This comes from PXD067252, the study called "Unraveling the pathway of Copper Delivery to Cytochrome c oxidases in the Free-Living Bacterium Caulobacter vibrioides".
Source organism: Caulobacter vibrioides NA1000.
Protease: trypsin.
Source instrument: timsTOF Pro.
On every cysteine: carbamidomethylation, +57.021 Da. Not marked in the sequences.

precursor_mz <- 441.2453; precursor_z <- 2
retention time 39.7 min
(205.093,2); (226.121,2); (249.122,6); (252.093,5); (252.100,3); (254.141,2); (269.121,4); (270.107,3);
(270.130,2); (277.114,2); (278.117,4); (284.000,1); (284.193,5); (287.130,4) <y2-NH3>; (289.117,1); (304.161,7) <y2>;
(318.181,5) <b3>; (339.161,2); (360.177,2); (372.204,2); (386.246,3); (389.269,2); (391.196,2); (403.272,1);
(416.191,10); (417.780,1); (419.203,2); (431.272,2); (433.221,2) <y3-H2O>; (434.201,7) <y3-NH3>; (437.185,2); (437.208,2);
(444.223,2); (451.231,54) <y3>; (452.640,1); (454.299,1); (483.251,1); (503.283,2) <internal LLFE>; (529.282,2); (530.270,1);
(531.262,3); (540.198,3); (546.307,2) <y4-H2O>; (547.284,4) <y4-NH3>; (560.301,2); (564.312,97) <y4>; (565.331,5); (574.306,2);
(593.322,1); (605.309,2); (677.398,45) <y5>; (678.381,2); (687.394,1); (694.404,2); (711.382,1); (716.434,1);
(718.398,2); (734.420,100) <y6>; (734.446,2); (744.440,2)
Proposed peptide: FGLLFER (99%)
Modified residues: none
Formula: C43H64N10O10
Calculated monoisotopic mass: 880.4807 Da
Bond coverage: 5 of 6
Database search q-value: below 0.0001
Neutral mass: 880.476 Da
Order not shown by the fragments: E6-R7